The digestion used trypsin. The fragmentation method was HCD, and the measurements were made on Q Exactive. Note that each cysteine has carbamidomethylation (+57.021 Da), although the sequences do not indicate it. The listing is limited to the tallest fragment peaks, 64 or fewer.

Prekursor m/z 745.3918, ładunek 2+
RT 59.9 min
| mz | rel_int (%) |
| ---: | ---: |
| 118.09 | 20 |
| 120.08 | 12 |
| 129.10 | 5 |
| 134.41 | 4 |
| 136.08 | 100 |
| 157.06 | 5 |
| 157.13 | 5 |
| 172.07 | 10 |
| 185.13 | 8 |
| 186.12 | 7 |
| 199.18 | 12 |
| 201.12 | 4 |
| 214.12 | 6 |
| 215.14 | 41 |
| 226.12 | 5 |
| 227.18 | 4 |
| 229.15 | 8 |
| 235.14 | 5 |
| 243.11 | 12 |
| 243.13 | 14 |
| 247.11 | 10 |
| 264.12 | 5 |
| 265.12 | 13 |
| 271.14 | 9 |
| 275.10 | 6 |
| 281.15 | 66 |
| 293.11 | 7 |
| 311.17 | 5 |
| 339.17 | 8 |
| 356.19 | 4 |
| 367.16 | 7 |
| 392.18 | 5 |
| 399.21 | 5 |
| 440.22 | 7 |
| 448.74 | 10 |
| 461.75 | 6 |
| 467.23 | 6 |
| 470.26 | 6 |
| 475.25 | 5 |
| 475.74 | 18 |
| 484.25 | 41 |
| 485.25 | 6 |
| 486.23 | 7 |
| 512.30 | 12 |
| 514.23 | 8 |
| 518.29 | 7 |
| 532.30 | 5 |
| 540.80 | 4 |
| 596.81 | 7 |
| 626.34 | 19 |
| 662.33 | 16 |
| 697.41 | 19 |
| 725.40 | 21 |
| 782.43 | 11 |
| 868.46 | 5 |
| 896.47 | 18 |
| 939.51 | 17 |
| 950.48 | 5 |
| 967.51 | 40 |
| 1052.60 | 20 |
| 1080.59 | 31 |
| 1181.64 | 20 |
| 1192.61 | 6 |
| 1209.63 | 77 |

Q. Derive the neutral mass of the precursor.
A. That works out to 1488.769 Da: (m/z − 1.00728) × 2.

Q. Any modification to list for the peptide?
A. The answer is no.

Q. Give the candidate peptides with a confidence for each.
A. GGRQINVGNALEYV
Estimated probability: 99%

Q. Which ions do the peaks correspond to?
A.
y1 118.09
Y immonium 136.08
internal-AL-CO 157.13
internal-GN 172.07
internal-AL 185.13
internal-NV-CO 186.12
internal-NV 214.12
internal-LE-CO 215.14
internal-GNA 243.11
internal-LE 243.13
internal-EY-CO 265.12
internal-NVG 271.14
internal-EY-H2O 275.10
y2 281.15
internal-EY 293.11
internal-QIN 356.19
y3-H2O 392.18
b4 399.21
b9-NH3^2 440.22
b9^2 448.74
b10-H2O^2 475.25
b10-NH3^2 475.74
b10^2 484.25
b5 512.30
b11^2 540.80
b12-NH3^2 596.81
b6 626.34
a7 697.41
b7 725.40
b8 782.43
b9 896.47
a10 939.51
b10-NH3 950.48
b10 967.51
a11 1052.60
b11 1080.59
a12 1181.64
b12-NH3 1192.61
b12 1209.63

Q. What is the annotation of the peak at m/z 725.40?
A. The peak at m/z 725.40 is the ion b7, which here means the first 7 residues (GGRQINV), charge 1+.